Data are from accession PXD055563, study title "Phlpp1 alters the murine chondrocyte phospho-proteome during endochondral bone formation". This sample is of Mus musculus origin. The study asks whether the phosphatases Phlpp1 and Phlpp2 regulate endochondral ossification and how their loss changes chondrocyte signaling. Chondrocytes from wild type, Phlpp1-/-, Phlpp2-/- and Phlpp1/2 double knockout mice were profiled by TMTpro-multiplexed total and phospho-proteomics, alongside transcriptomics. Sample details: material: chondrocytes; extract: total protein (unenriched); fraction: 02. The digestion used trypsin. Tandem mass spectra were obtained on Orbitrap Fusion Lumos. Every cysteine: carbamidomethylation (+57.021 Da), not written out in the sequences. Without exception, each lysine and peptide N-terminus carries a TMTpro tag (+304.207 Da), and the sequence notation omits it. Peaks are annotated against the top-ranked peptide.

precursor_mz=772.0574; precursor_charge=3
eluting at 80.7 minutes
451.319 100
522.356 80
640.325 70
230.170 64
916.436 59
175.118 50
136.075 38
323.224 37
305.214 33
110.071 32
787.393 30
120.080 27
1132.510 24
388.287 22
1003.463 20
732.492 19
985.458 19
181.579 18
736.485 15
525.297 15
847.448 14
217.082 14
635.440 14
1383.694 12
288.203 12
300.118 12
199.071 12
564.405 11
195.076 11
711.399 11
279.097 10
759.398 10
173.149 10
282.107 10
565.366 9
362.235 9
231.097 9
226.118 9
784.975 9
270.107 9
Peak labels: 451.319: y1+; 522.356: y2+; 640.325: b3+; 916.436: b5+; 136.075: immonium Y; 305.214: intact tag; 787.393: b4+; 120.080: immonium F; 1132.510: b7+; 1003.463: b6+; 985.458: b6-H2O+; 736.485: y4+; 525.297: b2+; 217.082: ES internal; 635.440: y3+; 199.071: ES-H2O internal; 279.097: YD internal; 759.398: a4+; 362.235: b1+; 231.097: ET internal
Call: GYDFESETDTETIAK - 0.99
Modified residues: only the fixed ones
Formula: C89[13C]14H158N18[15N]4O37
Mass error: -0.2 ppm
Share of listed intensity explained: 62%
Backbone bonds with an ion: 11 of 14
Source protein: Glutamine--fructose-6-phosphate aminotransferase [isomerizing] 1 (Gfpt1, P47856)
Protein's organism: Mus musculus
Observed mass: 2313.150 Da
Order not fixed by the main ion series: T8-E11